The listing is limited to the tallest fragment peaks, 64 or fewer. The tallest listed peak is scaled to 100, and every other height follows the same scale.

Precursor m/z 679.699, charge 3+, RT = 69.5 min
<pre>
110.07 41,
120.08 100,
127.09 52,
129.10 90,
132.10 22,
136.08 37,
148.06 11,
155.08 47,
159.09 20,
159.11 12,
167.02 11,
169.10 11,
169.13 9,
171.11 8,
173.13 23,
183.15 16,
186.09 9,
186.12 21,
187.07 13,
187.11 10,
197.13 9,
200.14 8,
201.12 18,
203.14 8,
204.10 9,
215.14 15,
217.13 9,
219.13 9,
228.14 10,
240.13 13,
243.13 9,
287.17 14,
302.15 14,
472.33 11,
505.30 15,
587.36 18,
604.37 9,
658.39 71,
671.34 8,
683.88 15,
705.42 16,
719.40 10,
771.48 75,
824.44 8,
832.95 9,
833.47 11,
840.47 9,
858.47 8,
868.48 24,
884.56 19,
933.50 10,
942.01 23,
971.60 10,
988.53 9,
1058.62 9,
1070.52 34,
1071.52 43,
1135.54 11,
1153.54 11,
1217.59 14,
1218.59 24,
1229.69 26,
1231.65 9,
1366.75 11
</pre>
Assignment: GPFANIAHGNSSIIADRIAL, 99%
Modified residues: none | Molecular formula: C90H145N27O27 | Matched intensity: 57% | Protein match: C-1-tetrahydrofolate synthase, cytoplasmic (MTHFD1, P11586) | Location: 637-656 | Protein's organism: Homo sapiens
Identified fragments:
110.07	immonium H
120.08	immonium F
127.09	a2
132.10	y1
155.08	b2
173.13	internal-SI-CO
186.09	internal-AN
187.07	internal-AD
200.14	internal-NI-CO
201.12	internal-SI
203.14	y2
228.14	internal-NI
302.15	b3
472.33	y4
587.36	y5
658.39	y6
683.88	y13 2+
719.40	y14 2+
771.48	y7
824.44	y16-NH3 2+
832.95	y16 2+
868.48	y17 2+
884.56	y8
933.50	y18-NH3 2+
942.01	y18 2+
971.60	y9
1058.62	y10
1135.54	b12-H2O
1153.54	b12
1229.69	y12
1366.75	y13

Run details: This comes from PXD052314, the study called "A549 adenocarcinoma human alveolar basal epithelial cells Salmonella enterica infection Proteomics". Organisms in this study: Escherichia coli and Homo sapiens. Experimental condition: strain: A549; material: cells. There was no protease digestion in this experiment. Mass spectrometer: Orbitrap Exploris 480. Fragmentation method: HCD.